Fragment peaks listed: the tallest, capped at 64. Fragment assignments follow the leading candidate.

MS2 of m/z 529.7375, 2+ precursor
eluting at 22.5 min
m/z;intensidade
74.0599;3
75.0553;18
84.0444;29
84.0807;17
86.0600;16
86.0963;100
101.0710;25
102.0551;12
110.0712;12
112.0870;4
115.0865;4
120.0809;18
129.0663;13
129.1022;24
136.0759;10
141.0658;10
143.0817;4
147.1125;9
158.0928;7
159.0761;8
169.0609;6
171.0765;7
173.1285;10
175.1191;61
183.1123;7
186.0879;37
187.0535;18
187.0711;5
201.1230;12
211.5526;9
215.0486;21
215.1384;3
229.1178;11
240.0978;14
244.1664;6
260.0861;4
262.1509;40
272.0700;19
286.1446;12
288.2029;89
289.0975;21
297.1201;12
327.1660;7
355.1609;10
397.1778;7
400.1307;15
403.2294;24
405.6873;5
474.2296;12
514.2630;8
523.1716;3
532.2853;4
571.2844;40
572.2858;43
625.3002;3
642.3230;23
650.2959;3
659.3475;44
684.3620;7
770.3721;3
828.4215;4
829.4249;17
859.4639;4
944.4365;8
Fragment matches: {"84.0444": "Imm-Q-NH3", "86.0963": "Imm-L/I", "101.0710": "Imm-Q", "112.0870": "Imm-R-NH3", "129.0663": "int(AG)", "158.0928": "y(1)-NH3", "175.1191": "y(1)", "186.0879": "int(GQ)", "187.0535": "a(2)", "201.1230": "int(DI-CO)", "215.0486": "b(2)", "229.1178": "int(DI)", "272.0700": "b(3)", "288.2029": "y(2)", "400.1307": "b(4)", "403.2294": "y(3)", "514.2630": "y(4)-NH3", "642.3230": "y(5)-NH3", "659.3475": "y(5)", "770.3721": "y(6)-NH3"}
Shortlist:
1. C(+39.99)AGQQQDIR | moderate, 75%
2. other | very low, 25%
Precursor neutral mass: 1057.460 Da

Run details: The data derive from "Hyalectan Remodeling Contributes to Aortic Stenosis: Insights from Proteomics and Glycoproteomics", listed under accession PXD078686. The sample material stems from Homo sapiens. Sample conditions: material: aortic valve leaflet; extract: 4 M guanidine hydrochloride extract (core matrisome), deglycosylated. Digestion of the proteins employed trypsin. Acquisition: HCD on Q Exactive HF.